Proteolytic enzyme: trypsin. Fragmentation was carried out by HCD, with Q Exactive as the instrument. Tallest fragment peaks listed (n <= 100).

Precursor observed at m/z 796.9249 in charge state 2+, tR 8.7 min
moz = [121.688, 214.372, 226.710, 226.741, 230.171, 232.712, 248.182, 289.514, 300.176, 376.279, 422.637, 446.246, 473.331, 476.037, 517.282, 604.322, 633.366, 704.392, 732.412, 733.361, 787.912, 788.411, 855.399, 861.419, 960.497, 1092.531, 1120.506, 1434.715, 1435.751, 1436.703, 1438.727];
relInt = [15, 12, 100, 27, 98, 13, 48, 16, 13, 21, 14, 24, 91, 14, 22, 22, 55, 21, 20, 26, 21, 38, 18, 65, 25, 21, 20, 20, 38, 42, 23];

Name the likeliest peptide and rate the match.
* (+229.16)-SEASEQVC(+57.02)PK(+229.16) (high)

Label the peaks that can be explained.
376.279 y1+; 473.331 y2+; 633.366 y3+; 732.412 y4+; 446.246 b2+; 517.282 b3+; 604.322 b4+; 733.361 b5+; 861.419 b6+; 960.497 b7+; 1120.506 b8+; 1092.531 a8+; 787.912 precursor-H2O++; 788.411 precursor-NH3++; 230.171 tag ion

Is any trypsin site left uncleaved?
Missed sites: 0.

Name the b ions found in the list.
b2, b3, b4, b5, b6, b7 and b8.

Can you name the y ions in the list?
y1, y2, y3 and y4.